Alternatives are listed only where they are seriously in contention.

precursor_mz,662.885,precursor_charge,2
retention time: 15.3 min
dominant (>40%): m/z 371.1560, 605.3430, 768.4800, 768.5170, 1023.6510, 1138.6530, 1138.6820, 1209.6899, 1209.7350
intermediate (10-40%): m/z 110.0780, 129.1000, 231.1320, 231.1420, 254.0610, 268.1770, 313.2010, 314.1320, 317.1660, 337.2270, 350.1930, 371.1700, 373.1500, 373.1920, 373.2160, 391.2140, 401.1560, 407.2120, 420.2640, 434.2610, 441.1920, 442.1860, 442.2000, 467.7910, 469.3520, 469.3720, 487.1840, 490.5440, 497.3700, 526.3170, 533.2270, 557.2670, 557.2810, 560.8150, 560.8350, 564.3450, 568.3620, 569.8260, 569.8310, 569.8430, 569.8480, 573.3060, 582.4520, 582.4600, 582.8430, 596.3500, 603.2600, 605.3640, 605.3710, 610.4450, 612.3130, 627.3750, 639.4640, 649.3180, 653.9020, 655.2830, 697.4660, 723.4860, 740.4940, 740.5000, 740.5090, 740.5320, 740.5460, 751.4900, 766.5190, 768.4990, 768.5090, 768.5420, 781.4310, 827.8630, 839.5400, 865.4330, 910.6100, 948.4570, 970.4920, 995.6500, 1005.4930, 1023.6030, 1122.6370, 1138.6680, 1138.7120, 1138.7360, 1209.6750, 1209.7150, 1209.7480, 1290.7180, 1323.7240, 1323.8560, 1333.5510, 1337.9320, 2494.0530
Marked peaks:
268.18	b2-NH3
371.16	int PSAD
442.20	y5-H2O
467.79	b9-H2O++
557.27	y6
560.84	b11-H2O++
569.83	b11++
596.35	b12-H2O++
605.34	b12++
610.45	b5
697.47	b6
740.51	a7
751.49	b7-NH3
768.51	b7
1023.65	b10
1138.65	b11
1209.69	b12
Candidate peptides:
1. KRVIISAPSADAP: confident, 99%
Matched intensity: 27%
Backbone bonds with an ion: 6 of 12
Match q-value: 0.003
From protein: Glyceraldehyde-3-phosphate dehydrogenase (GAPDH, P04406)
Location: 117-129
Organism: Homo sapiens
Observed mass: 1323.755 Da
Stretches of unproven order: K1-I5, P8-A10

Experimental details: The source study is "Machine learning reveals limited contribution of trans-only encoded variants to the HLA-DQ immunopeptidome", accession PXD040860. Species: Homo sapiens. Sample conditions: run type: fraction series; strain: IHW09043; material: HLA-homozygous B lymphoblastoid cells; medium: RPMI with 15% fetal bovine serum and sodium pyruvate; extract: HLA-DQ-bound peptides (SPVL3 antibody affinity eluate); fraction: RP-HPLC fraction 18. The peptides went into the measurement without being digested by a protease. Acquired on TripleTOF 5600.